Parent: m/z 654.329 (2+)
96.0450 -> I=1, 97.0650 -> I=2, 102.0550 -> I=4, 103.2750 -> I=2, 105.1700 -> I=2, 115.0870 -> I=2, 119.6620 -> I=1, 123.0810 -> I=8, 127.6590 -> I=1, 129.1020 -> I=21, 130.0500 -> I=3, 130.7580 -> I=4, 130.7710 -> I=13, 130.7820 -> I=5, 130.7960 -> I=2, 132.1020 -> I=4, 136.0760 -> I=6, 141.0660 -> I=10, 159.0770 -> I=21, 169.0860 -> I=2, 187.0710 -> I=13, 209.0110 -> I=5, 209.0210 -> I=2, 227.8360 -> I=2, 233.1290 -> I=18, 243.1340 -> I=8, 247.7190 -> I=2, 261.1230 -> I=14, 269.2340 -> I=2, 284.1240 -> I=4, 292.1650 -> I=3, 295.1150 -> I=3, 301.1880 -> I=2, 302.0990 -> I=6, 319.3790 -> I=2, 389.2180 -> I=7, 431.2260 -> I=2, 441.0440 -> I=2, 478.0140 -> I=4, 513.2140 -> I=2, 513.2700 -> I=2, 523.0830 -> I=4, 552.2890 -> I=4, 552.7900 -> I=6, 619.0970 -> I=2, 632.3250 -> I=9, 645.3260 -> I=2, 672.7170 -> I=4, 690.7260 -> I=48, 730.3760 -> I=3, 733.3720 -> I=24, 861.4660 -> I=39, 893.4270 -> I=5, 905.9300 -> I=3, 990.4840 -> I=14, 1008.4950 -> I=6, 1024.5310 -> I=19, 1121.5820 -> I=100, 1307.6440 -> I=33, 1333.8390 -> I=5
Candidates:
* GEPYKTAKGDEL [98%]
PTMs: none
Monoisotopic mass: 1306.6405 Da
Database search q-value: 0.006
Assigned peaks:
m/z 102.0550: imm(E)
m/z 132.1020: y1
m/z 136.0760: imm(Y)
m/z 159.0770: a2
m/z 187.0710: b2
m/z 233.1290: internal-PY-CO
m/z 243.1340: y2-H2O
m/z 261.1230: internal-PY
m/z 284.1240: b3
m/z 292.1650: internal-YK
m/z 301.1880: internal-KTA
m/z 302.0990: internal-GDE
m/z 389.2180: internal-PYK
m/z 552.2890: y10-H2O(2+)
m/z 632.3250: y6
m/z 645.3260: p-H2O(2+)
m/z 733.3720: y7
m/z 861.4660: y8
m/z 1024.5310: y9
m/z 1121.5820: y10
m/z 1307.6440: p

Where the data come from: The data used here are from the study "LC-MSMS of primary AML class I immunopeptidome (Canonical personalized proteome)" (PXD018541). The sample was obtained from Homo sapiens. Proteolytic digestion was not part of the sample preparation. Instrument for these spectra: Q Exactive HF.